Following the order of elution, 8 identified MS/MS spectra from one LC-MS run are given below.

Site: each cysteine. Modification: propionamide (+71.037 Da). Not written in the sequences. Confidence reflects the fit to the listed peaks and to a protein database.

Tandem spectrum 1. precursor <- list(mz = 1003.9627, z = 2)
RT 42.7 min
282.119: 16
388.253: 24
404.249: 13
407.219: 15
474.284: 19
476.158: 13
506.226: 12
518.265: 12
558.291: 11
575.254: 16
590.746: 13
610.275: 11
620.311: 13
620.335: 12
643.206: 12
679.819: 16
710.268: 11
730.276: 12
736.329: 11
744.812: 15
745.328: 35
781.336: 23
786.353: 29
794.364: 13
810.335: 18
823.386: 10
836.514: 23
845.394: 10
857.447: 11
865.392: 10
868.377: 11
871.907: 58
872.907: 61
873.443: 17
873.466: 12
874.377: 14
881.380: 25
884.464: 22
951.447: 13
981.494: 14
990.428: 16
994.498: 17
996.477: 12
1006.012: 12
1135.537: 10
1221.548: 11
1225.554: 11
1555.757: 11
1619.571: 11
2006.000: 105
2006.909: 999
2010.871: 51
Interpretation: TYPGVMHSSCPQEMAAVK - 90%
Modifications: only the fixed ones
Theoretical neutral mass: 2005.9060 Da
Assignments: 388.253 = y4+, 518.265 = b5+, 679.819 = y12++, 736.329 = y13-H2O++, 744.812 = b13++, 745.328 = y13++, 786.353 = b7+, 810.335 = b14++, 823.386 = y15++, 871.907 = y16++, 873.443 = y8+, 881.380 = b16++, 1221.548 = y11+, 2006.909 = parent+

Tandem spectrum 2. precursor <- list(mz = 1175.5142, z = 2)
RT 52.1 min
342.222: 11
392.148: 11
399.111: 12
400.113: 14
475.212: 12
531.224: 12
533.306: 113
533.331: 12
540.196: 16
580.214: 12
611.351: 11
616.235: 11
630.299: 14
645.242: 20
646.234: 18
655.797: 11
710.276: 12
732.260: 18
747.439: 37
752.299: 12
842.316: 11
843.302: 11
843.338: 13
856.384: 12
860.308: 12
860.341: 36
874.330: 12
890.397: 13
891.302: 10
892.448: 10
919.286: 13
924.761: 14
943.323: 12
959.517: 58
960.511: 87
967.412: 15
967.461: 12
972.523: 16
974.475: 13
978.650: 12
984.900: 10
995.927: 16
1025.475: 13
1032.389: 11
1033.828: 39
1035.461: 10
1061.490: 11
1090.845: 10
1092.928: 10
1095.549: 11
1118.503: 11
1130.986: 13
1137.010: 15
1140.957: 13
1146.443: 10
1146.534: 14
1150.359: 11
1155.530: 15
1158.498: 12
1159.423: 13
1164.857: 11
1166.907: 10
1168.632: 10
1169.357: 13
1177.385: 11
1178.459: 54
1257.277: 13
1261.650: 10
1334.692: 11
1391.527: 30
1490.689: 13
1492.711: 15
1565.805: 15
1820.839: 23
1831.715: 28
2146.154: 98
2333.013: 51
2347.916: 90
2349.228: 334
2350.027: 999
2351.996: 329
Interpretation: DGEDLDSQGDGSSQPDTISIASR - 90%
Modifications: none
Theoretical neutral mass: 2349.0204 Da
Assignments: 399.111 = b4-H2O+, 533.306 = y5+, 645.242 = b6+, 732.260 = b7+, 747.439 = y7+, 842.316 = b8-H2O+, 843.302 = b8-NH3+, 860.341 = b8+, 959.517 = y9+, 967.461 = y19++, 1032.389 = b10+, 1159.423 = b12-NH3+, 1261.650 = y12+, 1391.527 = b14+, 1490.689 = y15+, 1820.839 = y18+, 2350.027 = parent+

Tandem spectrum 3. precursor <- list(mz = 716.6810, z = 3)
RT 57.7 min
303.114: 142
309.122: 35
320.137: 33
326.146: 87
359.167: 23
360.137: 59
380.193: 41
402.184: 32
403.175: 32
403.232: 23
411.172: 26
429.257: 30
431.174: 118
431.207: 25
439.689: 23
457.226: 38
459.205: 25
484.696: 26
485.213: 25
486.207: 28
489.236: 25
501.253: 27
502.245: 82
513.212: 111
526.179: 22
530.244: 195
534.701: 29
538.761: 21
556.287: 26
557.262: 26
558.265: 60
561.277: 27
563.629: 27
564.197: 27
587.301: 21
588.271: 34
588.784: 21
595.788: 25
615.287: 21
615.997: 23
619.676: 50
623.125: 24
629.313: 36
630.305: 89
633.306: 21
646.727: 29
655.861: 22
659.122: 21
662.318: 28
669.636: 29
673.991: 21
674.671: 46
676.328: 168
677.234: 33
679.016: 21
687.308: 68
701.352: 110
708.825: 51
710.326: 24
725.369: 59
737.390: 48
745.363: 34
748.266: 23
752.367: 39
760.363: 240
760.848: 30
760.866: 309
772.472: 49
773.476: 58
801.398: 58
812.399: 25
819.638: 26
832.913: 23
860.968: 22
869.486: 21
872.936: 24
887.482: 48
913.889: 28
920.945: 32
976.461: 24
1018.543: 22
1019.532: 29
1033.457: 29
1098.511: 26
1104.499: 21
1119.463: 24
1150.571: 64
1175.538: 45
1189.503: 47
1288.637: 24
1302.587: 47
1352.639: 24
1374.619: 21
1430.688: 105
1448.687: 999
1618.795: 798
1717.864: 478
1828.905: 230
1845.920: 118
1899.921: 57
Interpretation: AGCQVVAPSDMMDGRVEAIK - 90%
Modifications: only the fixed ones
Theoretical neutral mass: 2147.0173 Da
Assignments: 303.114 = b3+, 360.137 = internal GCQ, 402.184 = internal CQV, 403.175 = a4+, 431.174 = b4+, 459.205 = internal GCQV, 501.253 = y9-NH3++, 502.245 = a5+, 513.212 = b5-NH3+, 530.244 = b5+, 629.313 = b6+, 676.328 = y12++, 677.234 = internal PSDMMD, 760.363 = y14++, 760.866 = y14++ isotope, 772.472 = y7+, 801.398 = y15-NH3++, 869.486 = y8-H2O+, 887.482 = y8+, 1018.543 = y9+, 1430.688 = y13-H2O+, 1448.687 = y13+, 1618.795 = y15+, 1717.864 = y16+, 1828.905 = y17-NH3+, 1845.920 = y17+

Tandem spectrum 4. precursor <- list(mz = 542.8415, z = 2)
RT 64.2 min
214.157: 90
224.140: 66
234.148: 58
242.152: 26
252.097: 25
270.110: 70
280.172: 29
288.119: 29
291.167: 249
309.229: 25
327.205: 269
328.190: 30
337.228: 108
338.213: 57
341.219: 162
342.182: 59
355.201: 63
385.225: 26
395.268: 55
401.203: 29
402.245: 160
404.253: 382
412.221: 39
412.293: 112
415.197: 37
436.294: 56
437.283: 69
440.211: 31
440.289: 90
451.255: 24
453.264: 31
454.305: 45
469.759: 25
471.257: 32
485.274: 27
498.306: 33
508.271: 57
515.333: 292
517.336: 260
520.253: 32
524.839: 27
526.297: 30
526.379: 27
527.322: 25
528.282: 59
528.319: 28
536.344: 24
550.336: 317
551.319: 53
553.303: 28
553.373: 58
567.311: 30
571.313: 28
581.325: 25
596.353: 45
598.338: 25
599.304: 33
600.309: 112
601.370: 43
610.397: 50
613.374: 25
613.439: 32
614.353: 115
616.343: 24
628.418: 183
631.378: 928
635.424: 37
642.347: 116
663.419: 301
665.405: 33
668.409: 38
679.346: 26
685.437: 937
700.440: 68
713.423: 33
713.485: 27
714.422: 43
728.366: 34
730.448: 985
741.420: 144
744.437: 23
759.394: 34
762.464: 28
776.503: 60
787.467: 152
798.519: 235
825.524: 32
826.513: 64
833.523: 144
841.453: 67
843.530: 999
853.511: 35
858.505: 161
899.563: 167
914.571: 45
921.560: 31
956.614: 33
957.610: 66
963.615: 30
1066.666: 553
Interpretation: QIIVNLLGSK - 99%
Modifications: none
Theoretical neutral mass: 1083.6652 Da
Assignments: 214.157 = a2+, 224.140 = b2-H2O+, 234.148 = y2+, 242.152 = b2+, 291.167 = y3+, 327.205 = internal IVN, 337.228 = b3-H2O+, 338.213 = b3-NH3+, 341.219 = internal NLL, 404.253 = y4+, 436.294 = b4-H2O+, 437.283 = b4-NH3+, 440.289 = internal IIVN, 454.305 = b4+, 517.336 = y5+, 550.336 = b5-H2O+, 551.319 = b5-NH3+, 613.374 = y6-H2O+, 614.353 = y6-NH3+, 631.378 = y6+, 663.419 = b6-H2O+, 713.423 = y7-NH3+, 730.448 = y7+, 776.503 = b7-H2O+, 825.524 = y8-H2O+, 826.513 = y8-NH3+, 833.523 = b8-H2O+, 843.530 = y8+, 956.614 = y9+

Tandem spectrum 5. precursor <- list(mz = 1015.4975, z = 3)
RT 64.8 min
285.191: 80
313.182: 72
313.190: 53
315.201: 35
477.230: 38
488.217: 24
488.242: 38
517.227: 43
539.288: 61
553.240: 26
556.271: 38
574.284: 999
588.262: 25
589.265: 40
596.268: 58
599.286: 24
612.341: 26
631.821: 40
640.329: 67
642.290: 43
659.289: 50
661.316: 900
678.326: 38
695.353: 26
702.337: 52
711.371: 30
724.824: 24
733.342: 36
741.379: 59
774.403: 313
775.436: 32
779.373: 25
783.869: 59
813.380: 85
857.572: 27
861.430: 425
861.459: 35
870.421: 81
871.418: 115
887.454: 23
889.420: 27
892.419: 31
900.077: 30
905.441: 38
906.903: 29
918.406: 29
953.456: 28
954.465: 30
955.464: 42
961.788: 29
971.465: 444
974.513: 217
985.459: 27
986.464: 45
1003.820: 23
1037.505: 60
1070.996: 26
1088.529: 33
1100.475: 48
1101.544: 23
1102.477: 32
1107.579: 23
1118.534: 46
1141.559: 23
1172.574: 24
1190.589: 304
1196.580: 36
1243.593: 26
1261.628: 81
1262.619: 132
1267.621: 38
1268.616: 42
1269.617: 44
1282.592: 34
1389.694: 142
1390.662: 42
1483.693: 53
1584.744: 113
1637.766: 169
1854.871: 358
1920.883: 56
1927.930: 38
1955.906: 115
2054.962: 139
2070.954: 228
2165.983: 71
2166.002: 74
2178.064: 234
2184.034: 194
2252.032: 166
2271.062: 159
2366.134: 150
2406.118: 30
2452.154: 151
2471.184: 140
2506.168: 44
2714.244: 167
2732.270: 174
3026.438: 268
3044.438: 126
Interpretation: AGLAPETTETPAGASETAQATDLSLSPGGESK - 99%
Modifications: none
Theoretical neutral mass: 3043.4469 Da
Assignments: 285.191 = a4+, 313.190 = b4+, 477.230 = y5+, 539.288 = b6+, 556.271 = y6-H2O+, 574.284 = y6+, 640.329 = b7+, 659.289 = internal PETTET, 661.316 = y7+, 695.353 = y14++, 741.379 = b8+, 774.403 = y8+, 861.430 = y9+, 870.421 = b9+, 889.420 = y18++, 953.456 = y20++, 971.465 = b10+, 974.513 = y10+, 1037.505 = y22++, 1172.574 = y12-H2O+, 1190.589 = y12+, 1196.580 = b13+, 1261.628 = y13+, 1267.621 = b14+, 1268.616 = b14+ isotope, 1269.617 = b14+ 2nd isotope, 1389.694 = y14+, 1483.693 = b16+, 1584.744 = b17+, 1637.766 = b18-H2O+, 1854.871 = b20+, 1927.930 = a21+, 1955.906 = b21+, 2070.954 = b22+, 2166.002 = b23-H2O+, 2184.034 = b23+, 2271.062 = b24+, 2366.134 = b25-H2O+, 2471.184 = b26+, 2506.168 = y26+, 2714.244 = y28-H2O+, 2732.270 = y28+, 3044.438 = parent+

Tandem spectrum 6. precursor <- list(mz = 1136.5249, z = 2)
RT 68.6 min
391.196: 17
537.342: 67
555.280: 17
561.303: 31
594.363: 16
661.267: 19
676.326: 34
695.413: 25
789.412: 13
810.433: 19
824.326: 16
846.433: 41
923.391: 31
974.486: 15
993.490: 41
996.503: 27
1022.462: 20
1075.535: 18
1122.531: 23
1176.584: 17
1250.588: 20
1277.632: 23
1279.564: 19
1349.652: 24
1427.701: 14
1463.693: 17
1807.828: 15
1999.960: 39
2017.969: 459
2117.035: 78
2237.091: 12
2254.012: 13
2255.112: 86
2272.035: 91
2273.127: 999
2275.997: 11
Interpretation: DGSCGVAYVVQEPGDYEVSVK - 90%
Modifications: only the fixed ones
Theoretical neutral mass: 2271.0365 Da
Assignments: 661.267 = b7+, 824.326 = b8+, 923.391 = b9+, 993.490 = y9+, 1022.462 = b10+, 1122.531 = y10+, 1250.588 = y11+, 1279.564 = b12+, 1349.652 = y12+, 2272.035 = parent+

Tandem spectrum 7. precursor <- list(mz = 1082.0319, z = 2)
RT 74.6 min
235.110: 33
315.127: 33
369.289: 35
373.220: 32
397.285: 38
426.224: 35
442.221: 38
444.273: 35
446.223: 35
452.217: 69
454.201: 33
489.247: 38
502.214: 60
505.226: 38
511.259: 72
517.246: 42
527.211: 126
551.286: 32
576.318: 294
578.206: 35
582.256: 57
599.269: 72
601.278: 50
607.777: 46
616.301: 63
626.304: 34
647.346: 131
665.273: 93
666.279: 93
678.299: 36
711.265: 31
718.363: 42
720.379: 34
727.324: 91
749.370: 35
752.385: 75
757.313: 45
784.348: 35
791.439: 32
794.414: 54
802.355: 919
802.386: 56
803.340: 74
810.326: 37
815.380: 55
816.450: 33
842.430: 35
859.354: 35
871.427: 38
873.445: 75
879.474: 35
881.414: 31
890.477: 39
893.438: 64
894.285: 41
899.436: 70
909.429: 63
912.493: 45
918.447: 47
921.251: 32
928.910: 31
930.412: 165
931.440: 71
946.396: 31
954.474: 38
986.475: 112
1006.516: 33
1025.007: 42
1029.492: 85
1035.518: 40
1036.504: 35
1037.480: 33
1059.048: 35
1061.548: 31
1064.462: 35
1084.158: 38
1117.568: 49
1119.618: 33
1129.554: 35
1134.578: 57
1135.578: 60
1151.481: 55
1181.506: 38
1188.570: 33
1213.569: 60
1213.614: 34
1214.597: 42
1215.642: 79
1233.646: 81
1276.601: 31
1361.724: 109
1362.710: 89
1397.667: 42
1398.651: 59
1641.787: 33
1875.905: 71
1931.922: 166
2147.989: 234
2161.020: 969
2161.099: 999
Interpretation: QLSLGQGSYTVVQPGDSLEQG - 90%
Modifications: none
Theoretical neutral mass: 2162.0491 Da
Assignments: 315.127 = y3-H2O+, 446.223 = y4+, 784.348 = y8-H2O+, 802.355 = y8+, 930.412 = y9+, 1029.492 = y10+, 1035.518 = b10+, 1117.568 = b11-NH3+, 1134.578 = b11+, 1135.578 = b11+ isotope, 1215.642 = b12-H2O+, 1233.646 = b12+, 1361.724 = b13+

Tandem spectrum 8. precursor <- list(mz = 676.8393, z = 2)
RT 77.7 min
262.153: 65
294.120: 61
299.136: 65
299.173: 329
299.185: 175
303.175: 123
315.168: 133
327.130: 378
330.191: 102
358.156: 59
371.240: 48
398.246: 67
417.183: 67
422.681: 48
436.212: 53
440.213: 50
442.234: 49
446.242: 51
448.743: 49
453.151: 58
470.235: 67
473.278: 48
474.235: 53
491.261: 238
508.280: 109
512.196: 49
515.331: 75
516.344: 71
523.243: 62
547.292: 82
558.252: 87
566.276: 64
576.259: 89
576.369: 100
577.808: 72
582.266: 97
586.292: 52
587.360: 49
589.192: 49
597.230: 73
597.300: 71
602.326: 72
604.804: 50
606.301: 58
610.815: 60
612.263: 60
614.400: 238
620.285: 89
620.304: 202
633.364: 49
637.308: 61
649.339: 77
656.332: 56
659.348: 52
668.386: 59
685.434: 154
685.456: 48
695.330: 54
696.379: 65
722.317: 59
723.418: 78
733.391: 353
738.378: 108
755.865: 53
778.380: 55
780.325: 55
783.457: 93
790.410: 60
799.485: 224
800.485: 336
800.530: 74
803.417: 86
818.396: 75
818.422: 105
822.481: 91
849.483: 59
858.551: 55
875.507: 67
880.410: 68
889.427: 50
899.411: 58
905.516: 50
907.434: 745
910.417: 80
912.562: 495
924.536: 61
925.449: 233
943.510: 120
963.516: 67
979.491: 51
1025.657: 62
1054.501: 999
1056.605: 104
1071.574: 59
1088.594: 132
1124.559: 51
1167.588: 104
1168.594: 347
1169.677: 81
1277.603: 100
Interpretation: NALFCLESAWK - 99%
Modifications: only the fixed ones
Theoretical neutral mass: 1351.6595 Da
Assignments: 299.173 = b3+, 417.183 = internal CLE, 446.242 = b4+, 474.235 = y4-NH3+, 491.261 = y4+, 610.815 = y10-H2O++, 620.285 = b5+, 620.304 = y5+, 733.391 = y6+, 889.427 = y7-H2O+, 907.434 = y7+, 1054.501 = y8+, 1167.588 = y9+

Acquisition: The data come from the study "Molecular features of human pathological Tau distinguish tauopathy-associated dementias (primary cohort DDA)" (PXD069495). Sample organism: Homo sapiens. Proteins were digested with trypsin. Instrument of acquisition: timsTOF Pro.